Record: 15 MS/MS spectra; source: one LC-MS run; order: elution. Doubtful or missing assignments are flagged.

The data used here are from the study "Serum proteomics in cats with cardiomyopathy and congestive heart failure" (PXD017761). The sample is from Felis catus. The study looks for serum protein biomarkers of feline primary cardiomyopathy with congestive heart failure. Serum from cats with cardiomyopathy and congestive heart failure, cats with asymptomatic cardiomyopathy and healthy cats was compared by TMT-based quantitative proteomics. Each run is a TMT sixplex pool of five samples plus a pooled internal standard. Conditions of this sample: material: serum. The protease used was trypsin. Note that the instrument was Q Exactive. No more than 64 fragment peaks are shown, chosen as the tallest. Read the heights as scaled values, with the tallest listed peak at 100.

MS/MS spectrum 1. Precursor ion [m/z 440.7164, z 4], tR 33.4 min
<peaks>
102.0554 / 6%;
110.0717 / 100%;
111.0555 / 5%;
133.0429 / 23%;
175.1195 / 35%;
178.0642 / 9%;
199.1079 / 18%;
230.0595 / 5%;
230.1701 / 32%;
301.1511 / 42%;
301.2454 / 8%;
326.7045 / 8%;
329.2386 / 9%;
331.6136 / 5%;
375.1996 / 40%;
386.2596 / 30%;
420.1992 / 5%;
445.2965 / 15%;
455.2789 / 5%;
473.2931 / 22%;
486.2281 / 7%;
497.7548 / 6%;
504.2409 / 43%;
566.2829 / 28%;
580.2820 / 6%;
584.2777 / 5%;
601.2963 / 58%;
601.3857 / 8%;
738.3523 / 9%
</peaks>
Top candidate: VGSK[+229.1629]C[+57.0215]C[+57.0215]THPEAER (near certain)
What each peak is:
102.0554  immonium E
110.0717  immonium H
133.0429  immonium C(cam)
175.1195  y1
230.1701  intact tag
301.1511  y5++
375.1996  y3
420.1992  y7++
445.2965  int. SK[+229.1629]
486.2281  b11+++
504.2409  y4
580.2820  b8++
601.2963  y5
601.3857  b4
738.3523  y6

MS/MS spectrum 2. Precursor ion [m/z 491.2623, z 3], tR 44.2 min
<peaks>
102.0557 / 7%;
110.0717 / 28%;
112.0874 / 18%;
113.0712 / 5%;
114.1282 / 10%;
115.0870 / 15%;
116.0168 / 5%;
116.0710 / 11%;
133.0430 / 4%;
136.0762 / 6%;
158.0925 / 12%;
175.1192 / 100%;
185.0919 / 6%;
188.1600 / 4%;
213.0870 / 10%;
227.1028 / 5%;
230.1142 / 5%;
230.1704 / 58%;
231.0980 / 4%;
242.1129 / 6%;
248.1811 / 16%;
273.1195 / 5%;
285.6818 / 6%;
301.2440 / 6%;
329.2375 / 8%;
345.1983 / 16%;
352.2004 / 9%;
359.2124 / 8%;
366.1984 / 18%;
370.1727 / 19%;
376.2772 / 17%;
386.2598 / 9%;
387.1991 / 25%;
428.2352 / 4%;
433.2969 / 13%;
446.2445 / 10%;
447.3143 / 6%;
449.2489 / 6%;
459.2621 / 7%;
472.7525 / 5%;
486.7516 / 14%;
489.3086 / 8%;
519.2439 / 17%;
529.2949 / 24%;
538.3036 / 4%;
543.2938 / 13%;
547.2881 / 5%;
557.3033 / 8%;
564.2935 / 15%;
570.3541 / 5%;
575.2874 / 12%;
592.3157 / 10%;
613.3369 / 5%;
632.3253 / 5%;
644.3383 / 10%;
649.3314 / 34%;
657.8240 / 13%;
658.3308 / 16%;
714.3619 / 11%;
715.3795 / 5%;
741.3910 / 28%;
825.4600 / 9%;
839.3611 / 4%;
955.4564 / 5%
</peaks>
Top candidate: [+229.1629]-D[+14.0157]SERPSGIPDR (long shot); [+229.1629]-DSE[+14.0157]RPSGIPDR (long shot)
Localization is not certain.
What each peak is for the leading candidate:
102.0557  immonium E
112.0874  immonium R-NH3
158.0925  y1-NH3
175.1192  y1
185.0919  int. PS
213.0870  int. PD
230.1704  intact tag
242.1129  int. PSG
273.1195  y2-NH3
359.2124  b1
366.1984  b4++
370.1727  y3-NH3
387.1991  y3
428.2352  b2-H2O
446.2445  b2
449.2489  y8++
486.7516  b7++
543.2938  b8++
547.2881  a3
557.3033  y5
575.2874  b3
644.3383  y6
649.3314  b10++
714.3619  b4-NH3
741.3910  y7

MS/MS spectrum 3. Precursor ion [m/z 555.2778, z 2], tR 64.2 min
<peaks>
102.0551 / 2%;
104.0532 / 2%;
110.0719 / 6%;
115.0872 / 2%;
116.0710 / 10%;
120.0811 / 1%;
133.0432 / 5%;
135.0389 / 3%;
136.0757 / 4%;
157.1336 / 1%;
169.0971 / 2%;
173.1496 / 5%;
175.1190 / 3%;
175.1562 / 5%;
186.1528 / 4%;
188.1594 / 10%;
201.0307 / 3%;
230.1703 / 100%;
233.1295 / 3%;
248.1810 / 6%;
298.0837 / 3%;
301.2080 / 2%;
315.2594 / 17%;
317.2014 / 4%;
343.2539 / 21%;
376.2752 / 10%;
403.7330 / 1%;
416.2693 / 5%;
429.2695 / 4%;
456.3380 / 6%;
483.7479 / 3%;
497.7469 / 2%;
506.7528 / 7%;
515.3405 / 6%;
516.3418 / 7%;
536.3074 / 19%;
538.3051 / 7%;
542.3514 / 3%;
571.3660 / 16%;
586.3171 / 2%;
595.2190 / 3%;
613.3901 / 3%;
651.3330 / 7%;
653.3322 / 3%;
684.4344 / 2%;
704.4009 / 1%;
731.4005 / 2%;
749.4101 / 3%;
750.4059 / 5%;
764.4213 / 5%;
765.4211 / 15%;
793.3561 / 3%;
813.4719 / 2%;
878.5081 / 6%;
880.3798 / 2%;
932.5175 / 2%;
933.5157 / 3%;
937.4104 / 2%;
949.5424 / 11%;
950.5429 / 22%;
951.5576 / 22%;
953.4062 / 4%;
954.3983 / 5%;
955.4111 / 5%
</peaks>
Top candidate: [+229.1629]-SVVPAEC[+57.0215]P plus a sodium ion in place of a proton (+21.982 Da), site not determined (long shot)
What each peak is:
116.0710  y1
133.0432  immonium C(cam)
230.1703  intact tag
317.2014  b1
416.2693  b2
515.3405  b3
595.2190  y5
793.3561  y7

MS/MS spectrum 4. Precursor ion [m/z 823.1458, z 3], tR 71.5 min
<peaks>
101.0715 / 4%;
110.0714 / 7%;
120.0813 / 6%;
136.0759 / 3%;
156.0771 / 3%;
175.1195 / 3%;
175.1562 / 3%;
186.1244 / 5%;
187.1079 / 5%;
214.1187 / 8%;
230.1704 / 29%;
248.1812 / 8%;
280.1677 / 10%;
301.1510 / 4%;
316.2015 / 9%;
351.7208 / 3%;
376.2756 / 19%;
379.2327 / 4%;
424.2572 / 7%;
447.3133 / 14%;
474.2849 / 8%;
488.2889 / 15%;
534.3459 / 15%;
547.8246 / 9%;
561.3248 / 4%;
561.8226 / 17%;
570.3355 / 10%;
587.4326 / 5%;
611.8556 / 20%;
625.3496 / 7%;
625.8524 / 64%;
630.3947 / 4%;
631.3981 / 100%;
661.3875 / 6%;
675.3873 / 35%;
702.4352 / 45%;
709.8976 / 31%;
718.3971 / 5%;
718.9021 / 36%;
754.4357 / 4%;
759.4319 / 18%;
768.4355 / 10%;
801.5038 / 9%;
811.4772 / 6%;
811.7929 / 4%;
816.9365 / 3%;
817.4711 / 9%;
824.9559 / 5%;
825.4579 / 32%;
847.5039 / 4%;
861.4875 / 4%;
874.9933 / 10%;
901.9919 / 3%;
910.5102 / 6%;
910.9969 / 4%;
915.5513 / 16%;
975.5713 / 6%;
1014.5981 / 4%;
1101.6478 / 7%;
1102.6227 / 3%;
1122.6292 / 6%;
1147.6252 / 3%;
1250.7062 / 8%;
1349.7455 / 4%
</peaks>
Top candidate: [+229.1629]-K[+229.1629]MEQFQVSVNVAP[+15.9949]SAK[+229.1629] via the M+1 peak (very likely)
What each peak is:
101.0715  immonium Q
120.0813  immonium F
186.1244  int. VN-CO
187.1079  int. VS
214.1187  int. VN
230.1704  intact tag
301.1510  int. SVN
376.2756  y1
424.2572  b3++
447.3133  y2
488.2889  b4++
534.3459  y3
561.8226  b5++
587.4326  b1
625.8524  b6++
675.3873  b7++
709.8976  b8-H2O++
718.9021  b8++
759.4319  b9-H2O++
768.4355  b9++
816.9365  b10-NH3++
825.4579  b10++
847.5039  b3
874.9933  b11++
901.9919  b12-NH3++
910.5102  b12++
975.5713  b4
1122.6292  b5
1250.7062  b6

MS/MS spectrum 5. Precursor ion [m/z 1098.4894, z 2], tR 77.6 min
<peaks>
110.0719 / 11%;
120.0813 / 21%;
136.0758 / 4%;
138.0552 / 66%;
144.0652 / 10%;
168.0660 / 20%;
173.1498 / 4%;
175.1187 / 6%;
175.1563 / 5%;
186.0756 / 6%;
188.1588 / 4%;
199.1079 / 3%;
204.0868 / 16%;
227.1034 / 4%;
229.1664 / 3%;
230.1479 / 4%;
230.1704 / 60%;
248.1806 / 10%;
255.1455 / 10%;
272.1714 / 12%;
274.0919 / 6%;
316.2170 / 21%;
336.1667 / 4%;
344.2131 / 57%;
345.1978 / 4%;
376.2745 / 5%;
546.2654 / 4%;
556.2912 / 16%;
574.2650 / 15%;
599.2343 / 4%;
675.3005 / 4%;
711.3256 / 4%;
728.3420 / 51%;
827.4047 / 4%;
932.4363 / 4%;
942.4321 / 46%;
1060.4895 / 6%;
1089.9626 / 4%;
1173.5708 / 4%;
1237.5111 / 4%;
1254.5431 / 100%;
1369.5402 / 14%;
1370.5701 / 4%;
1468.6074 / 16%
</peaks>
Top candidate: [+229.1629]-NPDGDVN[+0.9840]GPWC[+57.0215]YTMSPR (very likely)
What each peak is:
136.0758  immonium Y
175.1187  y1
230.1704  intact tag
255.1455  y2-NH3
272.1714  y2
316.2170  a1
344.2131  b1
556.2912  b3
574.2650  y5-NH3
711.3256  b5-NH3
728.3420  b5
827.4047  b6
942.4321  b7
1089.9626  precursor-NH3++
1237.5111  y10-NH3
1254.5431  y10
1369.5402  y11
1468.6074  y12

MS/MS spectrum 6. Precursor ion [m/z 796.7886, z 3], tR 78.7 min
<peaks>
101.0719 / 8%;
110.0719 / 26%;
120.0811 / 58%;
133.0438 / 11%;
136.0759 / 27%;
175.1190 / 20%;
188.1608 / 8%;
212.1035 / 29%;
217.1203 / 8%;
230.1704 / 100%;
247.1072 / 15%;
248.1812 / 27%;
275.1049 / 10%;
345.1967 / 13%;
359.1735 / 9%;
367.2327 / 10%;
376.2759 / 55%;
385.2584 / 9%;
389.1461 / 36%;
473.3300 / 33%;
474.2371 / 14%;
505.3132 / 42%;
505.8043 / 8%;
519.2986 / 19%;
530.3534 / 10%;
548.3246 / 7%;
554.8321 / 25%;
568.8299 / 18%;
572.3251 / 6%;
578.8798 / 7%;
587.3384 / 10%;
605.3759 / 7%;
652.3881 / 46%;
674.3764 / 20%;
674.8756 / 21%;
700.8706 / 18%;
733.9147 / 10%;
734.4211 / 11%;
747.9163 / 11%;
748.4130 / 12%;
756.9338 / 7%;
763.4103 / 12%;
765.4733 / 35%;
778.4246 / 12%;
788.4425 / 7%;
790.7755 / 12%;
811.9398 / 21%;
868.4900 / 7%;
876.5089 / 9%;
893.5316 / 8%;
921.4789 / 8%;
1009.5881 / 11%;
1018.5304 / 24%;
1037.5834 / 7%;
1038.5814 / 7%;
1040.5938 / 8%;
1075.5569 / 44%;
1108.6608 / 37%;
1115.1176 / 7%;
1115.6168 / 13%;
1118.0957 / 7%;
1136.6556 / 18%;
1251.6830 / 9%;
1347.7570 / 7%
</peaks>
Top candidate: [+229.1629]-HVRPGGGFVPNFQLFEK[+229.1629] via the M+1 peak (near certain)
What each peak is:
101.0719  immonium Q
110.0719  immonium H
120.0811  immonium F
212.1035  int. PGG
230.1704  intact tag
359.1735  int. PNF
367.2327  b1
376.2759  y1
505.3132  y2
519.2986  b8++
568.8299  b9++
605.3759  b3-NH3
652.3881  y3
674.3764  b11++
674.8756  b11++ isotope
747.9163  b12++
748.4130  b12++ isotope
765.4733  y4
790.7755  precursor-NH3+++
811.9398  b13++
868.4900  b14++
876.5089  y5-NH3
893.5316  y5
1009.5881  a8
1037.5834  b8
1038.5814  b8 isotope
1040.5938  y6
1108.6608  a9
1136.6556  b9
1251.6830  y8
1347.7570  b11

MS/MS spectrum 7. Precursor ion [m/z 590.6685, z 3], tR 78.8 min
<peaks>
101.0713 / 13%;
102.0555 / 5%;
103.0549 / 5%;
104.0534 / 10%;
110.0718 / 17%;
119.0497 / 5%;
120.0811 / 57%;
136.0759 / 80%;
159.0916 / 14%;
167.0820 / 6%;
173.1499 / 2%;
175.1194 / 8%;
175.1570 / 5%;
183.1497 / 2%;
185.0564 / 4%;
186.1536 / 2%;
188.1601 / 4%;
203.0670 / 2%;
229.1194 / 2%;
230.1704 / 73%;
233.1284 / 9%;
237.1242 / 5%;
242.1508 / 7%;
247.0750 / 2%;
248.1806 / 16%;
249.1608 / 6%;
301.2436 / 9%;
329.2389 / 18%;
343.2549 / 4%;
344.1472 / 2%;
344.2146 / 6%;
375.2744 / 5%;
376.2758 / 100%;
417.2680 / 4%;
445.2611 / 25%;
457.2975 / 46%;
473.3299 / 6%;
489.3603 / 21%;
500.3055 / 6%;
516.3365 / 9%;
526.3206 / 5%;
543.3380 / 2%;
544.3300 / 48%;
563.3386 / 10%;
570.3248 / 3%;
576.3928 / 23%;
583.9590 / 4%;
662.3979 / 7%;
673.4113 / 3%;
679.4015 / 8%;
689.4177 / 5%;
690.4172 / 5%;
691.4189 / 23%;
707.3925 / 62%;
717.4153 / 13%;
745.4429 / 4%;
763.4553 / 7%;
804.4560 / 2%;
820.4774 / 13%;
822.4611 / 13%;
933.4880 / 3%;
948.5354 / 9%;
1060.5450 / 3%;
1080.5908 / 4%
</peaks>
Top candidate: [+229.1629]-NTVYLQMDSLK[+229.1629] (likely)
What each peak is:
101.0713  immonium Q
104.0534  immonium M
136.0759  immonium Y
185.0564  int. DS-H2O
203.0670  int. DS
230.1704  intact tag
242.1508  int. LQ
247.0750  int. MD
344.2146  b1
376.2758  y1
417.2680  a2
445.2611  b2
489.3603  y2
516.3365  a3
526.3206  b3-H2O
544.3300  b3
576.3928  y3
673.4113  y4-H2O
679.4015  a4
691.4189  y4
707.3925  b4
804.4560  y5-H2O
820.4774  b5
822.4611  y5
933.4880  y6-NH3
948.5354  b6

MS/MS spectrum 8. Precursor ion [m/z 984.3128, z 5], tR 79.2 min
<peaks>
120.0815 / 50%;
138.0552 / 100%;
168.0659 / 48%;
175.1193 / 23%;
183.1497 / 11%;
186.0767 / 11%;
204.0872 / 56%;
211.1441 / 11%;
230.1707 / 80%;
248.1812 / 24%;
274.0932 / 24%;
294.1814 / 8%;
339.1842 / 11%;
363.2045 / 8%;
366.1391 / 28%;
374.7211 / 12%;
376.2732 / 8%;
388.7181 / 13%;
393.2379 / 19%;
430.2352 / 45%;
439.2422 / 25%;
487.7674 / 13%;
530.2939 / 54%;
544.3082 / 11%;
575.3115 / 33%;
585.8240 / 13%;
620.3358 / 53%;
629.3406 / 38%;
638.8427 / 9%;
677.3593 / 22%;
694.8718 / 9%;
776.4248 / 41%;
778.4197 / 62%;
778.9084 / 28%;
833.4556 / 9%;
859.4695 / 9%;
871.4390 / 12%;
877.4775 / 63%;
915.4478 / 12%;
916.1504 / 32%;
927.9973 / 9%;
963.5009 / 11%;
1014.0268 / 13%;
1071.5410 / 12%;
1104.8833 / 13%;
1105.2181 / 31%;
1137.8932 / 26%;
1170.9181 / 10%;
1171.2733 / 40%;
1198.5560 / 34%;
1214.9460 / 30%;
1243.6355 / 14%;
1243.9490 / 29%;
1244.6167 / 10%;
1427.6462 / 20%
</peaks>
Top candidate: [+229.1629]-YHFVTPLTSMVVTK[+229.1629]PEDNEDQTAIADK[+229.1629]PGEGPADTEVAR via the M+1 peak (very likely); [+229.1629]-YHFVTPLTSMVVTK[+229.1629]PEDN[+0.9840]EDQTAIADK[+229.1629]PGEGPADTEVAR (long shot)
A deamidated peptide is hard to tell from a heavier isotope of the unmodified one.
What each peak is for the leading candidate:
120.0815  immonium F
175.1193  y1
183.1497  int. PL-CO
211.1441  int. PL
230.1707  intact tag
339.1842  b3++
388.7181  b4++
393.2379  b1
430.2352  b5-H2O++
439.2422  b5++
487.7674  b6++
530.2939  b2
544.3082  b7++
575.3115  y5
585.8240  b8-H2O++
629.3406  b9-H2O++
677.3593  b3
694.8718  b10-H2O++
776.4248  b4
778.4197  y13++
859.4695  b5-H2O
871.4390  y15++
877.4775  b5
915.4478  y9
927.9973  y16++
963.5009  y17++
1014.0268  y18++
1104.8833  y27+++
1105.2181  y27+++ isotope
1137.8932  y28+++
1170.9181  y29+++
1198.5560  y12
1243.6355  y31+++

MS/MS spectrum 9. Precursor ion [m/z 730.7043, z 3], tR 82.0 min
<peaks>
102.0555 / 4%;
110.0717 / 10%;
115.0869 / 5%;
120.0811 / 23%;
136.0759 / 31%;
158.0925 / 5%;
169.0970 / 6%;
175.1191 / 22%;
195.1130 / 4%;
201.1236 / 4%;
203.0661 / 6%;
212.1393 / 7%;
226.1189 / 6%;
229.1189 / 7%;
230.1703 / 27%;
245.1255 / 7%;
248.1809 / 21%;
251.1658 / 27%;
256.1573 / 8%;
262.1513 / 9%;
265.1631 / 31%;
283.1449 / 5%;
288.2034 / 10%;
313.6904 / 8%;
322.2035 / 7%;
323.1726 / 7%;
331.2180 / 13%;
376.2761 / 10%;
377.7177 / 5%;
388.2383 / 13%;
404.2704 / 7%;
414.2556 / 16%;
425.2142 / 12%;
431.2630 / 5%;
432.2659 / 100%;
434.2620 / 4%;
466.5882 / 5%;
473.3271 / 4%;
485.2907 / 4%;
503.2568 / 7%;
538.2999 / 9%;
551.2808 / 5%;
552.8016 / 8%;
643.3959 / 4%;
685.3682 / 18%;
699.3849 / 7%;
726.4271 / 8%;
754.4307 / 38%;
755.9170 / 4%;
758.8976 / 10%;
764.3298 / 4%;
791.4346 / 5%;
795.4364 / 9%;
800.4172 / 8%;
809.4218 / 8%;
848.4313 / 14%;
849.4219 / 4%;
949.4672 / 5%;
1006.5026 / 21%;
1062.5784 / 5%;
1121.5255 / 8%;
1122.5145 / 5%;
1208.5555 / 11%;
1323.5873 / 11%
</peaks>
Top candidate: no reliable match

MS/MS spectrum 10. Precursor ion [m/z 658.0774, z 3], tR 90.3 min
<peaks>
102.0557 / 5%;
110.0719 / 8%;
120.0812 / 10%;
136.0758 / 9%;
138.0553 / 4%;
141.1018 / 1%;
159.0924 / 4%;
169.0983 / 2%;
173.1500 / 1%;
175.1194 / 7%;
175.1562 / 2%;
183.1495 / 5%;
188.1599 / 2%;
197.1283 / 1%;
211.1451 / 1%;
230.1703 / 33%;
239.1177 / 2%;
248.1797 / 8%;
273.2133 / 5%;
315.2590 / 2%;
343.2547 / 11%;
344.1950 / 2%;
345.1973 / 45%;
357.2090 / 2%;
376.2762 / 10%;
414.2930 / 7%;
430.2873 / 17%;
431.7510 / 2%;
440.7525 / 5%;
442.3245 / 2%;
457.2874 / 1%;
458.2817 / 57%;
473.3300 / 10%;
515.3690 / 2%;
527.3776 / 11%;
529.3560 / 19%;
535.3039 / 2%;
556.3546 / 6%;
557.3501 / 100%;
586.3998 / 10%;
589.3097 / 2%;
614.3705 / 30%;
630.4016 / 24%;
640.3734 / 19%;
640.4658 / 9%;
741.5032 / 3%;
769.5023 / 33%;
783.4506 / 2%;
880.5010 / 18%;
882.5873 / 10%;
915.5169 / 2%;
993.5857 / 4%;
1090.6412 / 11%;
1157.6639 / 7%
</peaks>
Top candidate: [+229.1629]-IALLEIPLPATHTVVR (near certain)
What each peak is:
102.0557  immonium E
110.0719  immonium H
175.1194  y1
230.1703  intact tag
315.2590  a1
343.2547  b1
414.2930  b2
431.7510  y8-H2O++
440.7525  y8++
527.3776  b3
640.4658  b4
769.5023  b5
783.4506  y7
880.5010  y8
882.5873  b6
993.5857  y9
1090.6412  y10

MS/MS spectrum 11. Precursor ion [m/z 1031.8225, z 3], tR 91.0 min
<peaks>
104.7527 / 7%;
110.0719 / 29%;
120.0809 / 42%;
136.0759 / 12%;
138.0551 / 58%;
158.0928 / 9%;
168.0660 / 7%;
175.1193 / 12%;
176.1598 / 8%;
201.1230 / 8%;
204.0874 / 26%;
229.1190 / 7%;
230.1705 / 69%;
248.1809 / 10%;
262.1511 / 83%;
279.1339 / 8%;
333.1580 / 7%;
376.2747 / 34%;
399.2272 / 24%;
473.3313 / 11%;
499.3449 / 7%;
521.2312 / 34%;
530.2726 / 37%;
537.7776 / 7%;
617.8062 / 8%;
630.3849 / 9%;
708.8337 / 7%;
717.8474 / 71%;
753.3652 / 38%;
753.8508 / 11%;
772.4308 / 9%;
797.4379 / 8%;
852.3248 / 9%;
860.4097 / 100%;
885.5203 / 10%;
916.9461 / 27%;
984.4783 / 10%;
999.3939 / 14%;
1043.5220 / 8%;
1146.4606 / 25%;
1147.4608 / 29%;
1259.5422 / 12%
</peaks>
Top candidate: [+229.1629]-QRPADFDSSSNAVDLLFFTDDSGDSR via the M+2 peak (very likely)
What each peak is:
120.0809  immonium F
158.0928  y1-NH3
175.1193  y1
201.1230  int. DL-CO
229.1190  int. DL
230.1705  intact tag
262.1511  y2
399.2272  b5++
521.2312  y5
530.2726  b7++
708.8337  b11-H2O++
717.8474  b11++
753.3652  b12++
797.4379  b5
852.3248  y8
860.4097  b14++
916.9461  b15++
999.3939  y9
1146.4606  y10
1147.4608  y10 isotope
1259.5422  y11

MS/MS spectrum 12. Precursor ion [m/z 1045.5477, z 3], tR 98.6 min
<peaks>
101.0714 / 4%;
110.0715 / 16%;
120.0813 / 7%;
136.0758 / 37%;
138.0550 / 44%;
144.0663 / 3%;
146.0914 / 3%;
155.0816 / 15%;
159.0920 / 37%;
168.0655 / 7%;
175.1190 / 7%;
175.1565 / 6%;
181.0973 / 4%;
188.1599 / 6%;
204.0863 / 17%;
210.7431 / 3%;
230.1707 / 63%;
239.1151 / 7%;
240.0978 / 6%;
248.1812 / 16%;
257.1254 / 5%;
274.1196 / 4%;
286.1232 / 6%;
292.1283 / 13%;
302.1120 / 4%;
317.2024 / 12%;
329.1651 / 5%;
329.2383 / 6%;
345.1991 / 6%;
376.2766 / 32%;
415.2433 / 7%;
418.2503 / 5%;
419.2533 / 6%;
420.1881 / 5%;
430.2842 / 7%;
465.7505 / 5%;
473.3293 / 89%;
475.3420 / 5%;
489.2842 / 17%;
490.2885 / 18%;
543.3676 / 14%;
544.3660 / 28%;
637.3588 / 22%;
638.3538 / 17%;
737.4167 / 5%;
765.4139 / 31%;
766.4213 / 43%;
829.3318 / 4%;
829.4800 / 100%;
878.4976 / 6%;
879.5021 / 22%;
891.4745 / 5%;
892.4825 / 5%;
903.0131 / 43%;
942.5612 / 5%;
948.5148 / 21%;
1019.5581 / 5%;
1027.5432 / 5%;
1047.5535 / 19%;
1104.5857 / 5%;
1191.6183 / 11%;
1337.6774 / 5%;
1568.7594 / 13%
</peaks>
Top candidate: [+229.1629]-VTISC[+57.0215]TGVGSYVDW[+15.9949]YQQIPGMAPK[+229.1629] via the M+3 peak (near certain)
What each peak is:
101.0714  immonium Q
136.0758  immonium Y
155.0816  int. PG
159.0920  immonium W
230.1707  intact tag
257.1254  int. QQ
286.1232  int. PGM
292.1283  int. YQ
329.2383  b1
376.2766  y1
415.2433  y6++
420.1881  int. YQQ
430.2842  b2
473.3293  y2
543.3676  b3
544.3660  y3
829.4800  y6
891.4745  b6
892.4825  b6 isotope
942.5612  y7
948.5148  b7
1047.5535  b8
1104.5857  b9
1191.6183  b10
1568.7594  b13

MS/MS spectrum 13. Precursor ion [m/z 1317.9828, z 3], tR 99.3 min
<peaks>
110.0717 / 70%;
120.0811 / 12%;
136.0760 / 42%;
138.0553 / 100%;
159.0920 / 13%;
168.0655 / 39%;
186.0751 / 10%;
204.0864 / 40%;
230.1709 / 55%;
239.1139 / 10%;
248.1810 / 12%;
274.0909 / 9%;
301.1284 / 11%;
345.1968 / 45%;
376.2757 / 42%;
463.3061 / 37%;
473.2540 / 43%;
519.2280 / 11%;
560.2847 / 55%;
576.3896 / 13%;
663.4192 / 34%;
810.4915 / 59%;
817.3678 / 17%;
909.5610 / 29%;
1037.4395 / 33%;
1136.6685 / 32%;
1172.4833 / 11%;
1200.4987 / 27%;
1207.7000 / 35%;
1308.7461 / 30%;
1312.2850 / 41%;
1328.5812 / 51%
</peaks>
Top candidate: [+229.1629]-DQSPC[+57.0215]YGYQWVSAENEEAYHTANLVFSLSK[+229.1629] (very likely)
What each peak is:
110.0717  immonium H
120.0811  immonium F
136.0760  immonium Y
159.0920  immonium W
230.1709  intact tag
239.1139  int. HT
301.1284  int. YH
345.1968  b1
376.2757  y1
463.3061  y2
473.2540  b2
560.2847  b3
576.3896  y3
663.4192  y4
810.4915  y5
817.3678  b5
909.5610  y6
1037.4395  b7
1136.6685  y8
1200.4987  b8
1312.2850  precursor-NH3+++
1328.5812  b9

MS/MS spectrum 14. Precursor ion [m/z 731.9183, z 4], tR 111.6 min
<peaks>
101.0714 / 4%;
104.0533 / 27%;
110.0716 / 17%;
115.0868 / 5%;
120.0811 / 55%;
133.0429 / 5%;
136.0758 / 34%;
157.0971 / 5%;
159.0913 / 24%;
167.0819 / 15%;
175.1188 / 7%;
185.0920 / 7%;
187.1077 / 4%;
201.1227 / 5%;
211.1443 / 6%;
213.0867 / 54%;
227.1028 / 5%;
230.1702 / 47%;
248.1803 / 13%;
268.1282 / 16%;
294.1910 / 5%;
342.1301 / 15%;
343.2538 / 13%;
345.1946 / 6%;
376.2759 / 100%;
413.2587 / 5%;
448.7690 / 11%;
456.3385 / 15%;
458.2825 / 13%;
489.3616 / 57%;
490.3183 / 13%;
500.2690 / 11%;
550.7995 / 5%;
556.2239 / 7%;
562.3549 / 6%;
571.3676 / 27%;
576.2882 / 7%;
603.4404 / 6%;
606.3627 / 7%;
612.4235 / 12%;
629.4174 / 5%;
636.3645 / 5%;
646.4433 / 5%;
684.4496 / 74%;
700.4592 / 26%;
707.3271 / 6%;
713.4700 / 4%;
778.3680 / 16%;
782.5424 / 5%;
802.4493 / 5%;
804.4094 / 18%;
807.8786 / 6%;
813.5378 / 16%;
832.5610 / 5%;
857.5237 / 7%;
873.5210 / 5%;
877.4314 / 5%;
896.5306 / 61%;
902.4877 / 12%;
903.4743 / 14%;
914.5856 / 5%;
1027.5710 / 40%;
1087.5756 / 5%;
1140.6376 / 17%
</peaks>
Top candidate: [+229.1629]-DLLLPDMLLAPSTPDEVDLRIK[+229.1629] via the M+2 peak (very likely)
What each peak is:
104.0533  immonium M
230.1702  intact tag
342.1301  int. PDE
345.1946  b1
376.2759  y1
458.2825  b2
489.3616  y2
556.2239  int. PDEVD
571.3676  b3
684.4496  b4
896.5306  b6
1027.5710  b7

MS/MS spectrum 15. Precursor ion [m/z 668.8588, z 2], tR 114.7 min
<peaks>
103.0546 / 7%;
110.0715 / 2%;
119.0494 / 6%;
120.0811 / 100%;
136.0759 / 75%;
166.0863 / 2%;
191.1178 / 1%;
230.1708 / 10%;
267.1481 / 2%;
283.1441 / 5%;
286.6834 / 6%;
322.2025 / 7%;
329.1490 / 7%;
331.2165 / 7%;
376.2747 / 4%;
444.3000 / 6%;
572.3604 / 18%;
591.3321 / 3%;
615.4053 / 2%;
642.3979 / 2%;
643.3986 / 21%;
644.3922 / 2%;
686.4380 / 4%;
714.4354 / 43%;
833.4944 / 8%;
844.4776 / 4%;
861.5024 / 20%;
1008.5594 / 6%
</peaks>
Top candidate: [+229.1629]-TIQAAFFYF (near certain)
What each peak is:
120.0811  immonium F
136.0759  immonium Y
166.0863  y1
230.1708  intact tag
329.1490  y2
331.2165  b1
444.3000  b2
572.3604  b3
615.4053  a4
643.3986  b4
686.4380  a5
714.4354  b5
844.4776  b6-NH3
861.5024  b6
1008.5594  b7